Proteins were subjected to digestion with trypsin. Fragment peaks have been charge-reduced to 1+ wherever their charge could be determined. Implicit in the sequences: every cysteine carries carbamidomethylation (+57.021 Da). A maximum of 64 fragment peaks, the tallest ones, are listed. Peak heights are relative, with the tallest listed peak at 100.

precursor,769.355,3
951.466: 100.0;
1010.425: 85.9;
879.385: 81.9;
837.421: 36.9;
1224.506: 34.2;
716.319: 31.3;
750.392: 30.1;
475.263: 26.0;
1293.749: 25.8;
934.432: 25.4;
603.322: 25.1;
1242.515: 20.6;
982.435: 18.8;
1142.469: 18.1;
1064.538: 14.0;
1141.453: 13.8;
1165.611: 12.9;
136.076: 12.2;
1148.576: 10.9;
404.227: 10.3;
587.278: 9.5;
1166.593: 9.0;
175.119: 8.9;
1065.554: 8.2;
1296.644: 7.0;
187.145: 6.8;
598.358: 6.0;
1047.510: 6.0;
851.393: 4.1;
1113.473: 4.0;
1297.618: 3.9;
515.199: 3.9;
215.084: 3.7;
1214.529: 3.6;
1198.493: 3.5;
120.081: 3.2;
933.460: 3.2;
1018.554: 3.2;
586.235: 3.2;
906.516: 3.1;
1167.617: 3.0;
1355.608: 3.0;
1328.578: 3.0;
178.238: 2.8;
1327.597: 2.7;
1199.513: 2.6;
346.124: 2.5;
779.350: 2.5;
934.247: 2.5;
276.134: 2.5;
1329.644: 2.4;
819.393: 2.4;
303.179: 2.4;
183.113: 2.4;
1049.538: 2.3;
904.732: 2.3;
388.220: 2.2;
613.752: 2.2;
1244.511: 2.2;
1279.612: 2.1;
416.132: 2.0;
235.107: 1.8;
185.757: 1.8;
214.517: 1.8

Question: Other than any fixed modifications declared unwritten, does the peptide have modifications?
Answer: None.

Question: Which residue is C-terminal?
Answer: R, that is, arginine.

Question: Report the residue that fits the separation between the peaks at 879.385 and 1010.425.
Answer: The gap equals 131.040 and corresponds to methionine (M), which has a residue mass of 131.040.

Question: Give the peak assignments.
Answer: y1+ +R = 175.119, y2+ +Q = 303.179, y3+ +T = 404.227, y4+ +A = 475.263, y5+ +Q = 603.322, y6+ +F = 750.392, y7+ +S = 837.421, y8+ +N = 951.466, y9+ +L = 1064.538, y10+ +T = 1165.611, y11+ +M = 1296.644, b5+ = 587.278, b6+ +E = 716.319, b7+ +Y = 879.385, b8+ +M = 1010.425, b9+ +M = 1141.453, b10+ +T = 1242.515, b11+ +L = 1355.608, y8-H2O+ = 933.460, y8-NH3+ = 934.432, y9-NH3+ = 1047.510, y10-NH3+ = 1148.576, y11-NH3+ = 1279.612, y14-H2O++ = 851.393, b10-H2O+ = 1224.506, a8+ = 982.435, a9+ = 1113.473, a11+ = 1327.597, internal-SF = 235.107, internal-FQ = 276.134, immonium F = 120.081, immonium Y = 136.076

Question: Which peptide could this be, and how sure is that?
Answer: DRLSDEYMMTLNSFQATQR (prob. 99%)

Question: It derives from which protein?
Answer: Syntaxin-7 (LOC113505867, A0A7E5WVJ2, Trichoplusia ni), residues 95 to 113.

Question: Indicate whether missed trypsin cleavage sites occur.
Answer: 1 (after R2).